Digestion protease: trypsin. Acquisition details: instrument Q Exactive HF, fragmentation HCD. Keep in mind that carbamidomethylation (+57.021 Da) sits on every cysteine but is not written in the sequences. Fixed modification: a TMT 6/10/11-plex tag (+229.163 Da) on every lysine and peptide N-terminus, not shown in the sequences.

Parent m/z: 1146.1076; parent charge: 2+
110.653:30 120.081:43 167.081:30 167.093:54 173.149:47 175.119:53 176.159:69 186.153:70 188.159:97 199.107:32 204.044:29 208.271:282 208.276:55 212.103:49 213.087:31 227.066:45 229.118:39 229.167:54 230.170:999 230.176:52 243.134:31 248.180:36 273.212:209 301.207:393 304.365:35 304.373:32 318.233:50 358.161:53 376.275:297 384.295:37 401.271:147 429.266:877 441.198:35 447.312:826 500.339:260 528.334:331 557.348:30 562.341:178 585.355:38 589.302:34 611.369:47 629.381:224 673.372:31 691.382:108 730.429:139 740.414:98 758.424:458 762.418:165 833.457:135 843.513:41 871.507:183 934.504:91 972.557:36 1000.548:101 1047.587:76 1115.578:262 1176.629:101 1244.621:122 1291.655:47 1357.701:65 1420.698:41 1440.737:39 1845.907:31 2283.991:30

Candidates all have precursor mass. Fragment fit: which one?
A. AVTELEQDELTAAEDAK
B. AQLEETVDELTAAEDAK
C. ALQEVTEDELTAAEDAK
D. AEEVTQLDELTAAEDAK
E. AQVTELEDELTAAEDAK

Result: E, AQVTELEDELTAAEDAK.

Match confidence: confident, 99%
Annotation: 230.170 (intact tag), 429.266 (b2), 447.312 (y2), 758.424 (b5), 301.207 (b1), 528.334 (b3), 376.275 (y1), 1115.578 (b8), 500.339 (a3), 629.381 (b4), 273.212 (a1), 871.507 (b6), 562.341 (y3), 762.418 (y5), 401.271 (a2), 730.429 (a5), 833.457 (y6), 1244.621 (b9), 691.382 (y4), 1176.629 (y9), 1000.548 (b7), 740.414 (b5-18), 934.504 (y7), 1047.587 (y8), 1357.701 (b10), 358.161 (int(LED)), 611.369 (b4-18), 1291.655 (y10), 1420.698 (y11), 843.513 (a6), 1440.737 (b11-18), 972.557 (a7), 243.134 (int(EL)), 673.372 (y4-18), 1845.907 (y15-17)